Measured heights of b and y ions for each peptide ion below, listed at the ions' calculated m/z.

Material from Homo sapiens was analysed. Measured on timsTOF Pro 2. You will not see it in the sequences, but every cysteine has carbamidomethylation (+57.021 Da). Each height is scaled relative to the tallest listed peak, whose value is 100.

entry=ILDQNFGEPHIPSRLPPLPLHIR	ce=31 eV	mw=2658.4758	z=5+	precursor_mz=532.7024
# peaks
425.2619 77 = y3
471.7978 65 = y8(2+)
538.3460 60 = y4
584.3038 29 = b5
635.3987 100 = y5
681.3461 86 = b12(2+)
698.4328 25 = y12(2+)
724.8621 15 = b13(2+)
754.9749 52 = y13(2+)
823.5043 36 = y14(2+)
859.4547 60 = b15(2+)
872.0306 13 = y15(2+)
942.5883 53 = y8
965.0627 41 = y17(2+)
1055.6724 24 = y9
//

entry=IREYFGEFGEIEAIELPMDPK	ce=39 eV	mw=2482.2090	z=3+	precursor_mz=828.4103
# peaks
244.1656 37 = y2
270.1924 32 = b2
448.2191 16 = b7(2+)
490.2330 16 = y4
521.7533 29 = b8(2+)
550.2640 36 = b9(2+)
562.2984 44 = b4
587.2858 100 = y5
614.7853 30 = b10(2+)
700.3698 86 = y6
709.3668 27 = b5
735.8486 27 = b12(2+)
771.3672 19 = b13(2+)
829.4124 56 = y7
892.4305 16 = b15(2+)
895.4308 9 = b7
942.4965 55 = y8
1013.5336 16 = y9
1042.4993 60 = b8
1099.5208 10 = b9
1142.5762 55 = y10
1228.5634 45 = b10
1255.6603 30 = y11
1341.6473 7 = b11
1470.6899 23 = b12
1541.7271 7 = b13
//

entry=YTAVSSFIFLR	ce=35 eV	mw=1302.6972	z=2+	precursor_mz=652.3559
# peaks
265.1183 51 = b2
336.1554 79 = b3
435.2238 40 = b4
435.2714 36 = y3
548.3555 100 = y4
782.4559 86 = y6
869.4880 71 = y7
968.5564 48 = y8
1039.5935 81 = y9
1140.6411 70 = y10
//

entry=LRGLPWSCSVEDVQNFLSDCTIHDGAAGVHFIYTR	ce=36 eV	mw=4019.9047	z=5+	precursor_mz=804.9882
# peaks
405.7347 67 = b7(2+)
418.7243 69 = y6(2+)
439.2299 61 = y3
440.2980 75 = b4
496.7693 13 = y8(2+)
532.2878 88 = y9(2+)
552.3140 84 = y4
643.3215 82 = b11(2+)
653.8306 12 = y12(2+)
699.3824 27 = y5
700.8350 53 = b12(2+)
722.3600 54 = y13(2+)
723.4301 61 = b6
778.9020 73 = y14(2+)
810.4621 46 = b7
836.4413 100 = y6
909.4412 72 = y16(2+)
935.5098 34 = y7
944.9542 58 = b16(2+)
966.9547 77 = y17(2+)
970.4927 29 = b8
992.5312 13 = y8
1010.4707 83 = y18(2+)
1057.5248 53 = b9
1063.5684 12 = y9
1067.0127 35 = y19(2+)
1140.5470 31 = y20(2+)
1156.5931 31 = b10
1191.6270 12 = y11
1197.5684 35 = y21(2+)
1261.5977 30 = y22(2+)
1306.6538 25 = y12
1400.6627 12 = b12
//

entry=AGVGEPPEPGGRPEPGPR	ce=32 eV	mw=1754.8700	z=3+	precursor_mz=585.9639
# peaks
426.2459 83 = y4
510.2727 100 = y10(2+)
574.7940 13 = y11(2+)
623.3204 74 = y12(2+)
671.8467 88 = y13(2+)
764.8788 33 = y15(2+)
834.3992 14 = b9
1019.5381 28 = y10
//